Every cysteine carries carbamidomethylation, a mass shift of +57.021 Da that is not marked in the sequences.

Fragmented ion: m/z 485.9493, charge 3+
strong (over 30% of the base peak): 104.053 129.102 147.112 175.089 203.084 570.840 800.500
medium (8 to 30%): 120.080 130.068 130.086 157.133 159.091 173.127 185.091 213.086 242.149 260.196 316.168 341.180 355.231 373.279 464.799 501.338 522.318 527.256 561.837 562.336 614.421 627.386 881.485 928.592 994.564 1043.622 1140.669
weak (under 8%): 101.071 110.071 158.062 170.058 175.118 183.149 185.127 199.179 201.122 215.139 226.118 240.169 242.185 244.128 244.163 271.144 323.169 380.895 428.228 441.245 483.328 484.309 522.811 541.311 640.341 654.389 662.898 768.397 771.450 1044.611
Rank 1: MAIPDKWIQLLK [99%]
Formula: C69H114N16O16S
Calculated mass: 1454.8319 Da
Precursor mass error: -4.0 ppm
Share of listed intensity explained: 83%
Bond coverage: 11 of 11
Taxon: Homo sapiens
Neutral mass: 1454.826 Da
Peaks accounted for: y1 at 147.112, y2 at 260.196, y3 at 373.279, y4 at 501.338, y5 at 614.421, y6 at 800.500, y7 at 928.592, y7++ at 464.799, y8 at 1043.622, y8++ at 522.318, y9 at 1140.669, y9++ at 570.840, y9+++ at 380.895, y10++ at 627.386, y11++ at 662.898, b2 at 203.084, b3 at 316.168, y1-H2O at 129.102, y1-NH3 at 130.086, y2-H2O at 242.185, y4-H2O at 483.328, y4-NH3 at 484.309, y9-H2O++ at 561.837, y11-NH3++ at 654.389, a2 at 175.089, internal-AI-CO at 157.133, internal-PD-CO at 185.091, internal-AI at 185.127, internal-PD at 213.086, internal-IQ at 242.149, internal-DK at 244.128, internal-PDK at 341.180, internal-IQL at 355.231, internal-WIQ at 428.228, internal-PDKW at 527.256, internal-WIQL at 541.311, internal-PDKWI at 640.341, internal-PDKWIQ at 768.397, imm Q at 101.071, imm M at 104.053, imm W at 159.091, y9-H2O++ iso1 at 562.336

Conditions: The origin of the sample is Homo sapiens. Experimental condition: material: glioblastoma cell line cells. Fragmentation: HCD.